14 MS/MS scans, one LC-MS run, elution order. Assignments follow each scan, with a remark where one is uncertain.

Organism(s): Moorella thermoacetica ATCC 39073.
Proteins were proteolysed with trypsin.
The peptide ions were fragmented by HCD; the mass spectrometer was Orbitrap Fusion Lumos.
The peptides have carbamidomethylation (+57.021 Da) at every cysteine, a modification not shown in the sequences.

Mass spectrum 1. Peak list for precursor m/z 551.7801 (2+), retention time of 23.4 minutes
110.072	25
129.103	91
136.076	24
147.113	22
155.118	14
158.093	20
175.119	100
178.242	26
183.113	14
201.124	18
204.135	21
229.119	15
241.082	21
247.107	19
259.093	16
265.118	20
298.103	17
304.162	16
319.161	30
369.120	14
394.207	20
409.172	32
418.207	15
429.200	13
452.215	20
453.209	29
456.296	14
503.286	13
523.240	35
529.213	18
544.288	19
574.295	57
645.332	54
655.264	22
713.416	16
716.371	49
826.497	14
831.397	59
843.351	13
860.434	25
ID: GTLDAAGVQN(+0.98)R
How sure: highly likely
Other contenders: GTLDAAGVQ(+0.98)NR (less likely)
The fragments leave the site open.
Elemental formula: C44H75N15O18
Share of listed intensity explained: 33%
Protein: Small ribosomal subunit protein uS12 (rpsL, Q2RFP2)
Organism: Moorella thermoacetica
Neutral mass: 1101.546 Da
Residues whose order the peaks leave open: G1-L3, G7-V8, Q9-N10
Identified fragments under the best match:
mz,ion
175.119,y1
831.397,y8
574.295,y5
645.332,y6
716.371,y7
158.093,y1-NH3
418.207,y3

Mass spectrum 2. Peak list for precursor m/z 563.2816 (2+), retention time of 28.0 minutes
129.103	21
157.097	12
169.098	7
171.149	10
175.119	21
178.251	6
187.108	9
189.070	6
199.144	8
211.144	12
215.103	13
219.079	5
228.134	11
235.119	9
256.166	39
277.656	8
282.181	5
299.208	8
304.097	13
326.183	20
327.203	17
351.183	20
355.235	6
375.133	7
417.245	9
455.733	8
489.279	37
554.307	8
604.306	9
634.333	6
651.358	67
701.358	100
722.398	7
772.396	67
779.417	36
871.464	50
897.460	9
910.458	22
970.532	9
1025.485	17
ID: VDMGAPHLER with an M+1 precursor
How sure: almost certain
Other contenders: -
Elemental formula: C47H77N15O15S
Share of listed intensity explained: 35%
Neutral mass: 1124.549 Da (M+1 peak)
Residues whose order the peaks leave open: L8-E9
Identified fragments:
mz,ion
651.358,y5
779.417,y7
910.458,y8
175.119,y1
326.183,y5 2+
1025.485,y9
304.097,internal DMG
215.103,b2
187.108,a2
417.245,y3
554.307,y4
455.733,y8 2+
722.398,y6
375.133,internal DMGA
634.333,y5-NH3

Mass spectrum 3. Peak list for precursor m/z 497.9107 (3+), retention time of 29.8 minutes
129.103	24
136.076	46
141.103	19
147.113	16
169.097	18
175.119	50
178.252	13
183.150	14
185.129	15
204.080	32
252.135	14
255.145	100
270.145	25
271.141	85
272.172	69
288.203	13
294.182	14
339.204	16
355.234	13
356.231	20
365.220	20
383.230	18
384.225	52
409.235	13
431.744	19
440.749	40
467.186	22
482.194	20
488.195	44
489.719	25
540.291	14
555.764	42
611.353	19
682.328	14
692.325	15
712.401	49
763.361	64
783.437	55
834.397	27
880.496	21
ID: GSYALAVM(+15.99)SADHPR with an M+1 precursor
How sure: about even
Other contenders: -
Neutral mass: 1490.710 Da (M+1 peak)
Identified fragments:
mz,ion
255.145,y2-NH3
272.172,y2
175.119,y1
136.076,imm Y
682.328,y6
355.234,internal ALAV
409.235,y3

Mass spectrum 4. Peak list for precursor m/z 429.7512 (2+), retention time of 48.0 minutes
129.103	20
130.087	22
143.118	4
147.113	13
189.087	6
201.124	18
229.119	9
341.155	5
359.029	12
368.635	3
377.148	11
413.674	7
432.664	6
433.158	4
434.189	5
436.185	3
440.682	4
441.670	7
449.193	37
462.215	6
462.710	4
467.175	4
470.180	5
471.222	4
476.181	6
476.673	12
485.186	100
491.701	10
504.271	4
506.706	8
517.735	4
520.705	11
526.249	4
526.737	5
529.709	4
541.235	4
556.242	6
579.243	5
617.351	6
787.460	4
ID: AGLIDLEK
How sure: highly likely
Other contenders: -
Elemental formula: C38H67N9O13
Share of listed intensity explained: 17%
Neutral mass: 857.488 Da
Residues whose order the peaks leave open: G2-L3, D5-E7
Identified fragments:
mz,ion
130.087,y1-NH3
129.103,y1-H2O
147.113,y1
617.351,y5
504.271,y4
787.460,y7

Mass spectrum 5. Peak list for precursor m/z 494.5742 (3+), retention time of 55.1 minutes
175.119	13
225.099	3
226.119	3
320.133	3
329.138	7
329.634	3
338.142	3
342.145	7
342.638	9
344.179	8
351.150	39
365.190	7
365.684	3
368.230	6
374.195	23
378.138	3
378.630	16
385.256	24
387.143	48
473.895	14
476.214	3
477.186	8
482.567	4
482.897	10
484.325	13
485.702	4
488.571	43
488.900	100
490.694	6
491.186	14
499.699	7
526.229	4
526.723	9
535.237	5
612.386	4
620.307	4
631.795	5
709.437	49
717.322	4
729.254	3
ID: QNLYTDPQVPIR plus a calcium ion in place of two protons (+37.947 Da), site not determined
How sure: highly likely
Other contenders: -
Neutral mass: 1480.701 Da
Identified fragments:
mz,ion
488.900,precursor-NH3 3+
709.437,y6
488.571,precursor-H2O 3+
385.256,y3
484.325,y4
175.119,y1
368.230,y3-NH3
612.386,y5
620.307,b5
226.119,internal PQ
225.099,b2-H2O

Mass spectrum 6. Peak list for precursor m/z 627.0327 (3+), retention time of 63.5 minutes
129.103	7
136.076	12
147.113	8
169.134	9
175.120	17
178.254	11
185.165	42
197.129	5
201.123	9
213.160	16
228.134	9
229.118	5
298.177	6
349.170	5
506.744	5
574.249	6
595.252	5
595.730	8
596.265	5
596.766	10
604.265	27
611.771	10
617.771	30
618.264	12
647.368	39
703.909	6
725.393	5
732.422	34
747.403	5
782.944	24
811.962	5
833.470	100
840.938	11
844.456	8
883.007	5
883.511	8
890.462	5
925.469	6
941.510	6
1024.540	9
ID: LVTTGLPVRPEIIQADR with an M+1 precursor
How sure: almost certain
Other contenders: -
Elemental formula: C83H144N24O25
Share of listed intensity explained: 59%
Neutral mass: 1878.076 Da (M+1 peak)
Residues whose order the peaks leave open: P7-R9, E11-D16
Identified fragments:
mz,ion
833.470,y15 2+
185.165,a2
647.368,y11 2+
732.422,y13 2+
782.944,y14 2+
175.120,y1
213.160,b2
169.134,internal PV-CO
201.123,internal VT
883.511,y16 2+ isotope
844.456,y7
941.510,y8
703.909,y12 2+
197.129,internal PV
883.007,y16 2+

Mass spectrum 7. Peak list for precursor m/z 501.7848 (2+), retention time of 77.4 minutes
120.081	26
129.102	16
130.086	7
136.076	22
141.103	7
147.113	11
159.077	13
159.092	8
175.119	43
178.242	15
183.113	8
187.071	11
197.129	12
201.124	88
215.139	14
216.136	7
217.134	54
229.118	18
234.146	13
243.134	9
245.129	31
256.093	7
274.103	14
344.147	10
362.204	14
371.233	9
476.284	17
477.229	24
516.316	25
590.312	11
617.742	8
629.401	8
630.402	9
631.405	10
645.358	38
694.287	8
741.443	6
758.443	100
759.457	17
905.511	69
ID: PFLEELVR
How sure: almost certain
Other contenders: -
Elemental formula: C47H75N11O13
Share of listed intensity explained: 49%
Neutral mass: 1001.555 Da
Residues whose order the peaks leave open: E5-V7
Identified fragments:
mz,ion
758.443,y6
905.511,y7
217.134,a2
175.119,y1
645.358,y5
245.129,b2
120.081,imm F
516.316,y4
215.139,internal LE-CO
243.134,internal LE

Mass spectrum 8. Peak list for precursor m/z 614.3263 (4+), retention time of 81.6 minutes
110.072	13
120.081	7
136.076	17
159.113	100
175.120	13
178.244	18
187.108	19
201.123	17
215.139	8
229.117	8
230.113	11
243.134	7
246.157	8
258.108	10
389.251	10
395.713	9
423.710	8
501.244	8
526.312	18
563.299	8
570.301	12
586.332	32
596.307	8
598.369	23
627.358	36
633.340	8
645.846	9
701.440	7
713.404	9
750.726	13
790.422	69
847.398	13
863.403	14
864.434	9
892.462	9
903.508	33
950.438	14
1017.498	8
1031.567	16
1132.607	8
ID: SVQELLGHADIGTTQIYTHLTR with an M+1 precursor
How sure: almost certain
Other contenders: -
Elemental formula: C107H173N31O35
Share of listed intensity explained: 66%
Neutral mass: 2453.276 Da (M+1 peak)
Residues whose order the peaks leave open: S1-V2, Q3-L6, G7-I11, G12-T13, L20-T21
Identified fragments:
mz,ion
159.113,a2
790.422,y6
627.358,y5
903.508,y7
187.108,b2
526.312,y4
136.076,imm Y
201.123,internal DI-CO
1031.567,y8
110.072,imm H
175.120,y1
230.113,internal TQ
389.251,y3
258.108,internal QE
395.713,y6 2+
892.462,y16 2+
645.846,y11 2+
229.117,internal DI
1132.607,y9
215.139,internal LT
243.134,internal EL

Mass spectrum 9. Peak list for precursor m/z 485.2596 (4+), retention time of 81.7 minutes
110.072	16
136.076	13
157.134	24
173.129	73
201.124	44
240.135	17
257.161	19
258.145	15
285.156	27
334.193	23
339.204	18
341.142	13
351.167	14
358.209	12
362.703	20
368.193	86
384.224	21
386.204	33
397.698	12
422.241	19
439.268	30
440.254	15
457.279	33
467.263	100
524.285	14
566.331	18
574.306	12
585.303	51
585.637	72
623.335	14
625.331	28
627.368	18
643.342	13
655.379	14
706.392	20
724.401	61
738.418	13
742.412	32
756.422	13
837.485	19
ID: unidentified
Neutral mass: 1937.009 Da

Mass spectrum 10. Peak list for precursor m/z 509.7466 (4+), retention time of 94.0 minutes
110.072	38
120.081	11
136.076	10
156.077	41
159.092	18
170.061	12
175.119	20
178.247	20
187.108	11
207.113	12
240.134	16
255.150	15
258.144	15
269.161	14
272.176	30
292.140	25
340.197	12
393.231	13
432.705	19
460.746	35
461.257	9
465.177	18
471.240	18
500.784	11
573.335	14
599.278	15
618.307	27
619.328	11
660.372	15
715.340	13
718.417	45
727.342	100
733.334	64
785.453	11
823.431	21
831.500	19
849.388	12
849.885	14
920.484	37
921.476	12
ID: no reliable match
Neutral mass: 2034.957 Da

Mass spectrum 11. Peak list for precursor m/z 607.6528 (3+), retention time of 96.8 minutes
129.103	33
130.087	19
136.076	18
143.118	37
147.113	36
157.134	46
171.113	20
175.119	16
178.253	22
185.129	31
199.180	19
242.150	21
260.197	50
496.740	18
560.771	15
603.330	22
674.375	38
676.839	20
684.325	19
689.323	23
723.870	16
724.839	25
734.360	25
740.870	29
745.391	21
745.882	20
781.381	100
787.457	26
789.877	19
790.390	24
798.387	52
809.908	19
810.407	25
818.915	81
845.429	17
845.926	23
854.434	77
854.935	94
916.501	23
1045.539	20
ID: LAGVLGISQDQLVNDLK and a calcium ion in place of two protons (+37.947 Da), position not fixed by the fragments
How sure: about even
Other contenders: -
Neutral mass: 1819.937 Da
Identified fragments:
mz,ion
854.935,y16 2+ isotope
818.915,y15 2+
854.434,y16 2+
260.197,y2
157.134,a2
143.118,internal LG-CO
147.113,y1
129.103,y1-H2O
185.129,b2
740.870,y13 2+
810.407,y15-NH3 2+
845.926,y16-NH3 2+
242.150,b3
171.113,internal LG
809.908,y15-H2O 2+
130.087,y1-NH3
684.325,y12 2+
845.429,y16-H2O 2+

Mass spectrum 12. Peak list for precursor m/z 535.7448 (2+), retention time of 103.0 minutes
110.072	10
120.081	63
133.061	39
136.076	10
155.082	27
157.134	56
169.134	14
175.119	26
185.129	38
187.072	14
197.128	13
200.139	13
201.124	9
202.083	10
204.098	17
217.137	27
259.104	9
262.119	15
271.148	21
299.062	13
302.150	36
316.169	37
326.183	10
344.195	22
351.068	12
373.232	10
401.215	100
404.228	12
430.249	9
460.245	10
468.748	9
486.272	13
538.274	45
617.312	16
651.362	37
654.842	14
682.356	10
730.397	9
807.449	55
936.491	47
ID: FNPVFMMAN
How sure: about even
Other contenders: -
Neutral mass: 1069.475 Da
Identified fragments:
mz,ion
120.081,imm F
133.061,y1
204.098,y2
262.119,b2
187.072,y2-NH3

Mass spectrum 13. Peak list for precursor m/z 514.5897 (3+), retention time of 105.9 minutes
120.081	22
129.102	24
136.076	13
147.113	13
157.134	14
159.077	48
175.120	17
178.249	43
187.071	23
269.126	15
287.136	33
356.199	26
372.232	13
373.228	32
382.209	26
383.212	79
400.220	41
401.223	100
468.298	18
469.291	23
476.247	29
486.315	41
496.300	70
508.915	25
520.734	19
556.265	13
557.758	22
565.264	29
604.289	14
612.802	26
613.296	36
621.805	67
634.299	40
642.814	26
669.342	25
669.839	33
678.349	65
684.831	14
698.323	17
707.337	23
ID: not identified
Neutral mass: 1540.747 Da

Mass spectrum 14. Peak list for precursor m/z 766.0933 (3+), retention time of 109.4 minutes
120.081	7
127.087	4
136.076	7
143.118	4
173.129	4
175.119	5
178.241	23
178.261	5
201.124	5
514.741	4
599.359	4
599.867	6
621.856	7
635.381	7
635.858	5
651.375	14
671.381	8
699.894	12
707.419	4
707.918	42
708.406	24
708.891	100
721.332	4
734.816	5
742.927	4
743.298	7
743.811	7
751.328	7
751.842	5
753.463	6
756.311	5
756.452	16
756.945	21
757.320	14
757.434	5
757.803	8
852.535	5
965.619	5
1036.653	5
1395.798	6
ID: LSSASVQEVMDLALVAHLATLK
How sure: highly likely
Other contenders: -
Elemental formula: C101H174N26O32S
Share of listed intensity explained: 8%
Neutral mass: 2295.258 Da
Residues whose order the peaks leave open: L1-S2, S3-V9, M10-L12, A16-K22
Identified fragments:
mz,ion
1395.798,y13
753.463,y7
201.124,b2
852.535,y8
1036.653,y10
965.619,y9
173.129,a2